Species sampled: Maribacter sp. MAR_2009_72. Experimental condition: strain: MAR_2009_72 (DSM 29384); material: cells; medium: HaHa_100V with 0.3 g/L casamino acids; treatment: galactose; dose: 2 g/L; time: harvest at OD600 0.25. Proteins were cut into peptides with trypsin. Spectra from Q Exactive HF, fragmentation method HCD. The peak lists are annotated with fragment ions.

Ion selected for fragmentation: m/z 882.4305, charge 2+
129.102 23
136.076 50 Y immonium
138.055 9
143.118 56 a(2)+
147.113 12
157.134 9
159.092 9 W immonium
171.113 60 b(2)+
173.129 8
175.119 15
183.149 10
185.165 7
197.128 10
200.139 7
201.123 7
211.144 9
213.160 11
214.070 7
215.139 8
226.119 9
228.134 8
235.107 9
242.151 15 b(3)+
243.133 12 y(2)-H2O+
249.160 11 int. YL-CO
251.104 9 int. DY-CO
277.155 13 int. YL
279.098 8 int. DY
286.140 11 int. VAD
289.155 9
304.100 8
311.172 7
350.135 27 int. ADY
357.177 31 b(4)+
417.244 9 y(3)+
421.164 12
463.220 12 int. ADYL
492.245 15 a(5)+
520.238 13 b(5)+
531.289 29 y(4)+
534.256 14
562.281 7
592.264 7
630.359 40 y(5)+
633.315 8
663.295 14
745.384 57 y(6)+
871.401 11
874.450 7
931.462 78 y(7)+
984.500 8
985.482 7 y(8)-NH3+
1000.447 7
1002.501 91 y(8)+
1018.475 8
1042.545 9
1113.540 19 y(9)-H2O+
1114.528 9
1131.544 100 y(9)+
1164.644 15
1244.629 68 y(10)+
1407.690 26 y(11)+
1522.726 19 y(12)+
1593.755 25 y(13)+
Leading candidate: AVADYLEAWDVNREI (very strong, 99%)
Modified residues: none; Formula: C79H118N20O26; Mass error: -3.5 ppm; Matched intensity: 73%; Bonds covered: 11 of 14